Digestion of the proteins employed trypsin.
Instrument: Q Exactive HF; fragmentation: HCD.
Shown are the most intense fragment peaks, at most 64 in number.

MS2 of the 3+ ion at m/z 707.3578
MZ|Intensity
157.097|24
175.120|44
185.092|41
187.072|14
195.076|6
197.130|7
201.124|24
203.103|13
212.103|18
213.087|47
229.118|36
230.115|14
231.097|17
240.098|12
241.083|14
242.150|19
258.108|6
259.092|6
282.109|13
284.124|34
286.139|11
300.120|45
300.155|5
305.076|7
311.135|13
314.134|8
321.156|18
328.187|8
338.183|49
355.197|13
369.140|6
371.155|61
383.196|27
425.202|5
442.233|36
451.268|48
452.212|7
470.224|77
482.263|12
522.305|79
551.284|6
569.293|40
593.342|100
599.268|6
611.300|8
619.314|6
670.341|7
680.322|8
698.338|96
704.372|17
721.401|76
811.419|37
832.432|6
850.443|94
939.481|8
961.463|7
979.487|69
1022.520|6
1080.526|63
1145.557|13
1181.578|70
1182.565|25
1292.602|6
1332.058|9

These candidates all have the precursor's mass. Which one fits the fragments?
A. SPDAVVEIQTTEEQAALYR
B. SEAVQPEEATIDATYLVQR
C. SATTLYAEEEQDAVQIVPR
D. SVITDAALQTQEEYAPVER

Which one? A, SPDAVVEIQTTEEQAALYR.

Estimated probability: 99%
Ions assigned:
m/z 175.120: y1
m/z 338.183: y2
m/z 451.268: y3
m/z 522.305: y4
m/z 593.342: y5
m/z 721.401: y6
m/z 850.443: y7
m/z 979.487: y8
m/z 1080.526: y9
m/z 1181.578: y10
m/z 185.092: b2
m/z 300.120: b3
m/z 371.155: b4
m/z 470.224: b5
m/z 569.293: b6
m/z 698.338: b7
m/z 811.419: b8
m/z 939.481: b9
m/z 321.156: y2-NH3
m/z 704.372: y6-NH3
m/z 832.432: y7-H2O
m/z 1292.602: y11-NH3
m/z 282.109: b3-H2O
m/z 452.212: b5-H2O
m/z 551.284: b6-H2O
m/z 680.322: b7-H2O
m/z 1022.520: b10-H2O
m/z 157.097: a2
m/z 442.233: a5
m/z 670.341: a7
m/z 187.072: internal DA
m/z 201.124: internal VE-CO
m/z 203.103: internal TT
m/z 212.103: internal QT-H2O
m/z 213.087: internal PD
m/z 229.118: internal VE
m/z 230.115: internal QT
m/z 231.097: internal TE
m/z 240.098: internal EQ-H2O
m/z 241.083: internal EE-H2O
m/z 242.150: internal IQ
m/z 258.108: internal EQ
m/z 259.092: internal EE
m/z 284.124: internal PDA
m/z 286.139: internal DAV
m/z 328.187: internal VVE
m/z 383.196: internal PDAV
m/z 482.263: internal PDAVV
m/z 611.300: internal PDAVVE